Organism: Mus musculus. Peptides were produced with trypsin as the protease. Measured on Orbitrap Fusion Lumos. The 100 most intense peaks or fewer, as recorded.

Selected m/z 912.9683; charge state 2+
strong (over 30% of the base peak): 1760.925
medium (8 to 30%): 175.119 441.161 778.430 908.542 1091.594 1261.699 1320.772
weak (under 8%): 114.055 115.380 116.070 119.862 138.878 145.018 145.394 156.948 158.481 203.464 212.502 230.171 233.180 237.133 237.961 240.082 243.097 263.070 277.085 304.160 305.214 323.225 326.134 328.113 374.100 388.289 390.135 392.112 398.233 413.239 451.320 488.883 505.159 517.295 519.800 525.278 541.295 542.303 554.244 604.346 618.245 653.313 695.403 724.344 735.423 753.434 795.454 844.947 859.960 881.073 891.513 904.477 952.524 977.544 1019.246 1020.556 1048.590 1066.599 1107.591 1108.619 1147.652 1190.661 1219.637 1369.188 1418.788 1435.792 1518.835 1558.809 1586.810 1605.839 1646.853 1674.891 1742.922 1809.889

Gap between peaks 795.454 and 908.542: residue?
The difference is 113.088, which corresponds to leucine or isoleucine (L/I), residue mass 113.084.

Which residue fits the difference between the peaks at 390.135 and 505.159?
The separation is 115.024, consistent with aspartate (D) at residue mass 115.027.

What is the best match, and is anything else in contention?
(+42.01)-AEM(+15.99)DLVAELPRPAGAAR (prob. 99%)

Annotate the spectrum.
175.119 = y_1; 542.303 = y_6; 795.454 = y_8; 398.233 = y_8++; 908.542 = y_9; 1108.619 = y_11; 604.346 = y_12++; 1320.772 = y_13; 1435.792 = y_14; 114.055 = b_1; 243.097 = b_2; 390.135 = b_3; 505.159 = b_4; 618.245 = b_5; 525.278 = y_6-NH3; 778.430 = y_8-NH3; 891.513 = y_9-NH3; 1020.556 = y_10-NH3; 1091.594 = y_11-NH3; 1190.661 = y_12-NH3; 1518.835 = y_15-CH4SO; 326.134 = b_3-CH4SO; 441.161 = b_4-CH4SO; 554.244 = b_5-CH4SO; 653.313 = b_6-CH4SO; 1219.637 = b_11-CH4SO; 1586.810 = b_16-CH4SO; 374.100 = int EM(+15.99)D-H2O; 392.112 = int EM(+15.99)D; 413.239 = int LVAE

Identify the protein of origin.
Phosphopantothenate--cysteine ligase (Ppcs, Q8VDG5), residues 2 to 18.

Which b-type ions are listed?
b1, b2, b3, b4 and b5.